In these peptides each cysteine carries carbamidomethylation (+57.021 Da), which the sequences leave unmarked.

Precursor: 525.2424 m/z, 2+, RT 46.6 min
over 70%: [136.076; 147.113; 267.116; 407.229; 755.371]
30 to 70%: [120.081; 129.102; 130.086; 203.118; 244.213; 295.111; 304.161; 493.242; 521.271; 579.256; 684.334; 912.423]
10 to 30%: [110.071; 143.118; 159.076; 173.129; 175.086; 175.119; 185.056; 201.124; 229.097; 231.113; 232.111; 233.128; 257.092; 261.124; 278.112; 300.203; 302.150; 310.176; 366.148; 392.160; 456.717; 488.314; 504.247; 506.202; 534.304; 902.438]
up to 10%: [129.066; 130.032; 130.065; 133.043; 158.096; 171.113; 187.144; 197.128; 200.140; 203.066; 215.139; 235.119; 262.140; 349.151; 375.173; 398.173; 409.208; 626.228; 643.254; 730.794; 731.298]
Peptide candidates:
  M[Oxidation]FAYNPYK (0.99)
Modifications: oxidation on M1
Formula: C50H68N10O13S
Precursor error: +1.4 ppm
Bond coverage: 7 of 7
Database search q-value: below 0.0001
From protein: Probable threonine--tRNA ligase, cytoplasmic (EHI_103730, C4LVL5)
Location: 188-195
Measured neutral mass: 1048.470 Da
Stretches of unproven order: none
Fragment ions: imm F = 120.08 | y1-H2O = 129.10 | y1-NH3 = 130.09 | imm Y = 136.08 | y1 = 147.11 | b2-CH4SO = 231.11 | PY-CO internal = 233.13 | PY internal = 261.12 | a2 = 267.12 | YN internal = 278.11 | b2 = 295.11 | b3-CH4SO = 302.15 | y2 = 310.18 | AYN internal = 349.15 | b3 = 366.15 | y3 = 407.23 | precursor-CH4SO^2 = 493.24 | y4-NH3 = 504.25 | y4 = 521.27 | b5-CH4SO = 579.26 | b5-NH3 = 626.23 | b5 = 643.25 | y5 = 684.33 | y6 = 755.37 | y7 = 902.44

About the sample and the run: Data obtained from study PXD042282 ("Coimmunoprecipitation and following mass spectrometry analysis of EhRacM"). organism=Entamoeba histolytica HM-1:IMSS. Sample conditions: strain: HM-1:IMSS; material: trophozoites; genotype: HA-EhRacM overexpression; treatment: DSP crosslinking; medium: BIS medium; extract: anti-HA co-immunoprecipitation eluate. The proteins had been digested by trypsin. The experiment used Orbitrap Fusion Lumos as its mass spectrometer.